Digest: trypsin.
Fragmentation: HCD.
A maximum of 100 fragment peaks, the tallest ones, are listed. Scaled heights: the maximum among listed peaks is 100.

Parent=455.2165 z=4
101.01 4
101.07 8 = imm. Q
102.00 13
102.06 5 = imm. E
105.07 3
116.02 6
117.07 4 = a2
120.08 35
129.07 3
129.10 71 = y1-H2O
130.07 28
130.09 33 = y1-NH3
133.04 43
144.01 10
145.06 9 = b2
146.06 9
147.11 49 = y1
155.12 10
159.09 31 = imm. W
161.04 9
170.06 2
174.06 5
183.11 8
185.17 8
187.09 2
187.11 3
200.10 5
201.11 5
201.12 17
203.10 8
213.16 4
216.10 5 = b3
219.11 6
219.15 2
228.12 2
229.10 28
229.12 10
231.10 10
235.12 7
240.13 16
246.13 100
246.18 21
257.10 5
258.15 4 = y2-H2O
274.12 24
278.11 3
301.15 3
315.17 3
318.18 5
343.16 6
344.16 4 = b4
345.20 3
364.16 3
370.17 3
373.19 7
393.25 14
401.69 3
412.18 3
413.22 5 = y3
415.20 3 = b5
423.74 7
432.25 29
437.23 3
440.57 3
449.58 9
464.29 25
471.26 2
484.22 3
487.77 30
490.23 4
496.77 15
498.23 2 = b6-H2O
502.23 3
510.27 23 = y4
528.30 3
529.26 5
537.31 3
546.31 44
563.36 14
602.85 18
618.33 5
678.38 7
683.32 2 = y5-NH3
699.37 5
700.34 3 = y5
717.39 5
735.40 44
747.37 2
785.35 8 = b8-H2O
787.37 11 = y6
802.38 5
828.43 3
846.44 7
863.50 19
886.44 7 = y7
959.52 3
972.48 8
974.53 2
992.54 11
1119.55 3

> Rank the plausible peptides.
{"SGAQATWTEVSW[Trp->Kynurenin]PHEK": "90%"}

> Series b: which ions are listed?
b2, b3, b4 and b5.